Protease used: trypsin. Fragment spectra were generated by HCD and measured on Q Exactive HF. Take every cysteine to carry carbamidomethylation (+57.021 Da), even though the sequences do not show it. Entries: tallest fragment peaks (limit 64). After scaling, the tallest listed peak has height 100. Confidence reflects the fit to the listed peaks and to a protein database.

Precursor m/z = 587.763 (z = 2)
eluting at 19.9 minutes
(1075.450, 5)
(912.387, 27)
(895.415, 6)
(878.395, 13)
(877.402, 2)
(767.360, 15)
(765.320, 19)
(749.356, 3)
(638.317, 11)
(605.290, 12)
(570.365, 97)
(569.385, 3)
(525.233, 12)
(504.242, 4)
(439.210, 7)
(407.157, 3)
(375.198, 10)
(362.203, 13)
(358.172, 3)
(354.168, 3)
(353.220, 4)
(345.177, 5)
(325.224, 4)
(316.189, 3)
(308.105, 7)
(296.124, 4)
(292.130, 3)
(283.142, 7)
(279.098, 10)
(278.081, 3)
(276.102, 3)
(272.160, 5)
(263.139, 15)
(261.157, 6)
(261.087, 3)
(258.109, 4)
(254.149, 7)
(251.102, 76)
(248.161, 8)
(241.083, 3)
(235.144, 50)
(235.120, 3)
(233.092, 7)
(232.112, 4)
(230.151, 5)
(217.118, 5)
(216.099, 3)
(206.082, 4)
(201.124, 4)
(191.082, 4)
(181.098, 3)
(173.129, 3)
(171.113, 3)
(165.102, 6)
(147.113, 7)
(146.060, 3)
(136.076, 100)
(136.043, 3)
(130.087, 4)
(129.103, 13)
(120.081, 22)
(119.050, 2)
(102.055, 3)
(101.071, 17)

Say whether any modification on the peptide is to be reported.
None to report.

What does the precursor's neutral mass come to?
(m/z − 1.00728) × 2 = 1173.511 Da.

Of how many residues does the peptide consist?
Residue count: 9.

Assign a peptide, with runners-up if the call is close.
VYFCTENNK
Match confidence: 99%

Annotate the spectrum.
147.113 is y1 | 261.157 is y2 | 375.198 is y3 | 504.242 is y4 | 605.290 is y5 | 765.320 is y6 | 912.387 is y7 | 1075.450 is y8 | 263.139 is b2 | 129.103 is y1-18 | 130.087 is y1-17 | 358.172 is y3-17 | 235.144 is a2 | 102.055 is immonium E | 120.081 is immonium F | 136.076 is immonium Y